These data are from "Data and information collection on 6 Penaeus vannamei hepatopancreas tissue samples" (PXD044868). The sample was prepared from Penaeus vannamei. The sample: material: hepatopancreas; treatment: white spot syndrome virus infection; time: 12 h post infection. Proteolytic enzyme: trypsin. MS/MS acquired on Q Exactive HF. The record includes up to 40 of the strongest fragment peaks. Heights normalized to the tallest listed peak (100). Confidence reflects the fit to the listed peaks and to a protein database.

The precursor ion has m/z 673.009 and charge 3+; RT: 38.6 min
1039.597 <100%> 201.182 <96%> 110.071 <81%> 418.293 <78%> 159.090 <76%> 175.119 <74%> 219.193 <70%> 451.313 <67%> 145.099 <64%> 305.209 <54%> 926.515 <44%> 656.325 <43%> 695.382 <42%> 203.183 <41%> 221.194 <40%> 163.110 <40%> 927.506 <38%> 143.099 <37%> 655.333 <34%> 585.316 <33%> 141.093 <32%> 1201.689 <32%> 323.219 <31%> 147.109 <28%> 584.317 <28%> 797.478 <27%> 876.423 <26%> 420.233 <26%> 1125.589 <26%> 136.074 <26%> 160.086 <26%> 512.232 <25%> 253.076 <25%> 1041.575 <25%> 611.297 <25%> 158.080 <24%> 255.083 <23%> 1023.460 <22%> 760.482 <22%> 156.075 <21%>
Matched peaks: immonium W = 159.090, cleaved tag = 305.209, b1 = 420.233, y1 = 451.313, y3 = 695.382, b6 = 876.423, b7 = 1023.460
Top hit: (+304.21)-DVGDANM(+15.99)WIDEK(+304.21)
Estimated probability: 90%
Close rivals: nothing close
PTMs: an iTRAQ 8-plex tag on the N-terminus, oxidation on M7 and an iTRAQ 8-plex tag on K12
Elemental formula: C73[13C]14H137N21[15N]2O29S
Calculated mass: 2016.0084 Da
Explained intensity: 19%
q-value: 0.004